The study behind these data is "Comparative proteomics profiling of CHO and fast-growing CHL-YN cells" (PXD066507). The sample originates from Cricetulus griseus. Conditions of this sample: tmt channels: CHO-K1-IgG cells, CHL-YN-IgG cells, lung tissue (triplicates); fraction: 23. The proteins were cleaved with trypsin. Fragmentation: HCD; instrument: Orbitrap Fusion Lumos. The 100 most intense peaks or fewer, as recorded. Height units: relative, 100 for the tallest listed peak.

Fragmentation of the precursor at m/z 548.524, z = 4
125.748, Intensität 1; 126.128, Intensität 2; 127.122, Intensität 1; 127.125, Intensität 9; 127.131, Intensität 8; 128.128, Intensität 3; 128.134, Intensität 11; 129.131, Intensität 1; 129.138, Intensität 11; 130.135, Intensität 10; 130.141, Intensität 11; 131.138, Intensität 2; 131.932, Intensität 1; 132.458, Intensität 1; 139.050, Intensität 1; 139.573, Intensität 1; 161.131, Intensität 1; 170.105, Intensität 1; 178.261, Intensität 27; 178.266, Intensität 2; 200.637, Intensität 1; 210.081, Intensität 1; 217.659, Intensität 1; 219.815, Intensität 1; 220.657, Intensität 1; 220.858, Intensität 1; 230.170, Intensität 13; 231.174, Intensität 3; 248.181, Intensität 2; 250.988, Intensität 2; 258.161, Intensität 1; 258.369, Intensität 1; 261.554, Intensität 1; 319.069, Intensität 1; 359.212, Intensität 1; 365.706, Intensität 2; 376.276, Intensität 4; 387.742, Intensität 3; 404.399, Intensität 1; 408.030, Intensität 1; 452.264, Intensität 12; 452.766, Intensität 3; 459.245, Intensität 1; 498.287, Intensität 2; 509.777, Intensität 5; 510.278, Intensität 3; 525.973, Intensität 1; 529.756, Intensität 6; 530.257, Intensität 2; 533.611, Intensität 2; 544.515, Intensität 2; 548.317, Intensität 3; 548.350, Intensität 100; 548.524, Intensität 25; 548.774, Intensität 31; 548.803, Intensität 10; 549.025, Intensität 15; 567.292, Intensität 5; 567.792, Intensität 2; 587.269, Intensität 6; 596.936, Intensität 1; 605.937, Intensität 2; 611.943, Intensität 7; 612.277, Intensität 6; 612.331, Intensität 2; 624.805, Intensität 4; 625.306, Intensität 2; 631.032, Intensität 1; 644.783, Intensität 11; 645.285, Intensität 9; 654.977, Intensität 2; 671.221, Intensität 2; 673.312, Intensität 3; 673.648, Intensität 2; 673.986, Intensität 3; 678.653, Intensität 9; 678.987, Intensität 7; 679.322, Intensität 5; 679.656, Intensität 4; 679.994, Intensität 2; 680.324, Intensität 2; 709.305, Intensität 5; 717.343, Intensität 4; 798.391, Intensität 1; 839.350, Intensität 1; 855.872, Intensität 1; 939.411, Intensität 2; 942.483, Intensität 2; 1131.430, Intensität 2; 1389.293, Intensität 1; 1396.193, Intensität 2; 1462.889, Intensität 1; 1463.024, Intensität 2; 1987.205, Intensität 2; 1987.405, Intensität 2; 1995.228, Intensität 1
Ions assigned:
126.128: reporter ion
127.122: reporter ion
127.125: reporter ion
127.131: reporter ion
128.128: reporter ion
128.134: reporter ion
129.131: reporter ion
129.138: reporter ion
130.135: reporter ion
130.141: reporter ion
131.138: reporter ion
230.170: tag ion
231.174: tag ion M+1
258.161: b2++
359.212: b1
376.276: y1
387.742: y4++
452.264: y5++
452.766: y5++ M+1
498.287: b2-NH3
509.777: y6++
510.278: y6++ M+1
529.756: b7++
530.257: b7++ M+1
548.524: precursor++++
548.774: precursor++++ M+1
549.025: precursor++++ M+2
567.292: y7++
567.792: y7++ M+1
587.269: b8++
605.937: b13+++
612.331: b3-NH3
624.805: y8++
625.306: y8++ M+1
644.783: b9++
645.285: b9++ M+1
709.305: b10++
717.343: y10++
798.391: b5-NH3
Putative IDs:
1. [TMT6plex]-ERNEGQDDDEQNRK[TMT6plex] (very strong)
PTMs: a TMT 6/10/11-plex tag on the N-terminus and a TMT 6/10/11-plex tag on K14
Chemical formula: C81[13C]8H145N27[15N]2O35
Calculated monoisotopic mass: 2190.0667 Da
Bond coverage: 9 of 13
Precursor neutral mass: 2190.067 Da
Residues whose order the peaks leave open: N3-E4, G5-Q6, Q11-R13